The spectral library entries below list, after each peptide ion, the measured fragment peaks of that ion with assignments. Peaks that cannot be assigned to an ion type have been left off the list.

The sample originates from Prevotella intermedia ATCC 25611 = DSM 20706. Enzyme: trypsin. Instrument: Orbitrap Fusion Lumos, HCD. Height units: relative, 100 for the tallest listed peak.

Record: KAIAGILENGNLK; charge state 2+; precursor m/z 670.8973
1028.5704 ... 100 (y10)
957.5338 ... 89 (y9)
129.1013 ... 80 (y1-H2O)
1141.6543 ... 61 (y11)
787.4290 ... 56 (y7)
1212.6919 ... 49 (y12)
384.2591 ... 34 (b4)
313.2221 ... 34 (b3)
674.3448 ... 32 (y6)
545.3026 ... 28 (y5)
554.3643 ... 22 (b6)
295.2117 ... 22 (b3-H2O)
200.1384 ... 18 (b2)
662.3868 ... 18 (p-NH3++)
147.1118 ... 16 (y1)
1081.5951 ... 16 (b11)
900.5126 ... 16 (y8)
441.2805 ... 14 (b5)
431.2601 ... 14 (y4)
796.4899 ... 12 (b8)
667.4476 ... 11 (b7)
260.1955 ... 10 (y2)
182.1277 ... 10 (b2-H2O)
355.2324 ... 10 (int(IAGI))
1194.6808 ... 10 (b12)
183.1117 ... 10 (b2-NH3)
356.2642 ... 9 (a4)
185.1274 ... 8 (int(AI))
526.3691 ... 8 (a6)
101.1064 ... 7 (a1)
1011.5490 ... 7 (y10-NH3)
285.2273 ... 7 (a3)
296.1959 ... 6 (b3-NH3)
130.0853 ... 6 (y1-NH3)
661.8908 ... 6 (p-H2O++)
967.5502 ... 5 (b10)
242.1488 ... 5 (int(IAG))
157.1327 ... 5 (int(AI-CO))
656.3353 ... 5 (y6-H2O)
528.2752 ... 5 (y5-NH3)
374.2387 ... 4 (y3)
484.2764 ... 4 (b10++)
940.5156 ... 4 (y9-NH3)
1124.6243 ... 4 (y11-NH3)
770.4016 ... 4 (y7-NH3)
Certainty: 0.99